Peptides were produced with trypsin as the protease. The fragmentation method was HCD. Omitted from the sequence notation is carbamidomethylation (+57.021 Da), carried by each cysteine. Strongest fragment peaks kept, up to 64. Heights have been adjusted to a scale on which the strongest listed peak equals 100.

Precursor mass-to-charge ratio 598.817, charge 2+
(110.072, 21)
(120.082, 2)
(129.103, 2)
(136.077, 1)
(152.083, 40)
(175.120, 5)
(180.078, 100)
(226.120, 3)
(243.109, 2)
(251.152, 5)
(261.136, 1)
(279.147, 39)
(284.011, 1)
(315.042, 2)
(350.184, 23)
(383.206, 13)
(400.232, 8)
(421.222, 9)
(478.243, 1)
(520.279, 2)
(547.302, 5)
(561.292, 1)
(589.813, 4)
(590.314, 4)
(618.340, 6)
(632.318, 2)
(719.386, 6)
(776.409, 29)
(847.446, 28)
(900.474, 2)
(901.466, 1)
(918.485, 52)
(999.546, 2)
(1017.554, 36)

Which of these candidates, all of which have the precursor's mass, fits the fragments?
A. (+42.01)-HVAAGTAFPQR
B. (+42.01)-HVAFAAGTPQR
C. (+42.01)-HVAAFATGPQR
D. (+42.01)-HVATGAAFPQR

Choose A, (+42.01)-HVAAGTAFPQR.

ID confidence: 99%
Peak assignments: 180.078: b1 | 918.485: y9 | 152.083: a1 | 279.147: b2 | 1017.554: y10 | 776.409: y7 | 847.446: y8 | 350.184: b3 | 110.072: imm(H) | 383.206: y3-NH3 | 421.222: b4 | 400.232: y3 | 618.340: y5 | 719.386: y6 | 547.302: y4 | 175.120: y1 | 251.152: a2 | 590.314: precursor-H2O(2+) isotope | 589.813: precursor-H2O(2+) | 226.120: internal PQ | 632.318: b7-H2O | 900.474: y9-H2O | 120.082: imm(F) | 999.546: y10-H2O | 478.243: b5 | 261.136: b2-H2O | 901.466: y9-NH3